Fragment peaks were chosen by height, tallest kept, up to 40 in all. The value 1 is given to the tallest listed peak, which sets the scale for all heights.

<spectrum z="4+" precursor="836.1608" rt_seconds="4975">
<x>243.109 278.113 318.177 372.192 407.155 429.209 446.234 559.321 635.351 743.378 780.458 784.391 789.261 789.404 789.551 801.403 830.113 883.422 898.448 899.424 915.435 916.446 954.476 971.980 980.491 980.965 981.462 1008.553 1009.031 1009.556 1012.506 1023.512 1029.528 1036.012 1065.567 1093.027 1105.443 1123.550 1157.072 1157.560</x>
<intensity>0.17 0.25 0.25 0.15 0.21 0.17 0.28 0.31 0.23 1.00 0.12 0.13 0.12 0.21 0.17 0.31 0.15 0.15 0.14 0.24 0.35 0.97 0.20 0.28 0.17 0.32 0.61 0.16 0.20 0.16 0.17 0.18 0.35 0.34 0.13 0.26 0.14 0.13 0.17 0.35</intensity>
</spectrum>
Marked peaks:
ion	m/z
y3 +NGK	318.177
y4 +Q	446.234
y5 +I	559.321
y8 +DNQ	916.446
y9 +L	1029.528
b2 +YN	278.113
b3 +E	407.155
b14++	915.435
b15++ +L	971.980
b16++ +Q	1036.012
b17++ +N	1093.027
b18++ +Q	1157.072
y4-NH3	429.209
y7-NH3	784.391
y8-H2O	898.448
y8-NH3	899.424
y9-NH3	1012.506
y17-NH3++	980.491
y18-H2O++	1023.512
b8-NH3	1105.443
internal QN	243.109
Peptide matches:
1. YNEWTWELRSHVLDLQNQLDNQIQNGK (prob. 90%)
Molecular formula: C147H221N43O47; Calculated mass: 3340.6225 Da; Share of listed intensity explained: 53%; Bonds covered: 11 of 26; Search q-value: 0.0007; Protein's organism: Mus musculus

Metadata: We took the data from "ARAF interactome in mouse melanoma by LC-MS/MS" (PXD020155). The sample was taken from Mus musculus. Recorded for this sample: strain: NRAS-mutated mouse melanoma cells; material: cultured melanoma cells; medium: HAM F-12 with 10% fetal bovine serum; extract: anti-ARAF immunoprecipitation, on-bead tryptic digest. The enzyme used for digestion was trypsin. Fragmentation: HCD; instrument: Q Exactive HF-X.